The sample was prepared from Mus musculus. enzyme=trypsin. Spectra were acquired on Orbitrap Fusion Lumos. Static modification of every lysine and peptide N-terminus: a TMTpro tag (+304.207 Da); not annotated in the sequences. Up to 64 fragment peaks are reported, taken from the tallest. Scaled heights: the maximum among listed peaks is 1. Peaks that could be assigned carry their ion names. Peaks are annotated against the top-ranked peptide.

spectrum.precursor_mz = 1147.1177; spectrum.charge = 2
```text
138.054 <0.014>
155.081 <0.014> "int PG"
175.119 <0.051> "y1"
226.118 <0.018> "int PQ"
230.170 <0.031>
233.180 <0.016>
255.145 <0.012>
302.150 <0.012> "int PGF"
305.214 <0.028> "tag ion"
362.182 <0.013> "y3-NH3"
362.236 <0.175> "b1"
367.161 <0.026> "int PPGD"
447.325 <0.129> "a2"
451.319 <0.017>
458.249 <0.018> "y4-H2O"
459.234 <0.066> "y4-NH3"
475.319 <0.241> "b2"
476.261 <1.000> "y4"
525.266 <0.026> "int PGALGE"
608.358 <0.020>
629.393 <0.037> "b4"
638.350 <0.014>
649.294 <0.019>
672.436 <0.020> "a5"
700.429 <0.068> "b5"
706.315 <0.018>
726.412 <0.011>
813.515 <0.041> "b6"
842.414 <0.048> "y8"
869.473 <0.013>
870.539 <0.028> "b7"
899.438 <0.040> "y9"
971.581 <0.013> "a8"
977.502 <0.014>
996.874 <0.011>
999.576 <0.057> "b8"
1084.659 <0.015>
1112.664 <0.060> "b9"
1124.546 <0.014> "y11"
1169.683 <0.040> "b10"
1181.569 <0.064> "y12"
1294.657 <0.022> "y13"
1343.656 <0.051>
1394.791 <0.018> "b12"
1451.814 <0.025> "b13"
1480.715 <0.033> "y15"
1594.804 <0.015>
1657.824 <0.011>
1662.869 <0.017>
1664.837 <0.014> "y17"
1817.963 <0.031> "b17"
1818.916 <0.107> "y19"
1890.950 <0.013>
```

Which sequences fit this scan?
GLPGALGEIGPQGPPGDPGFR
Match probability: 99%

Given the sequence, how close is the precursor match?
Theoretical m/z = 1147.1166, thus error = +0.9 ppm.

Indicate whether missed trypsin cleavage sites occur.
No missed cleavages.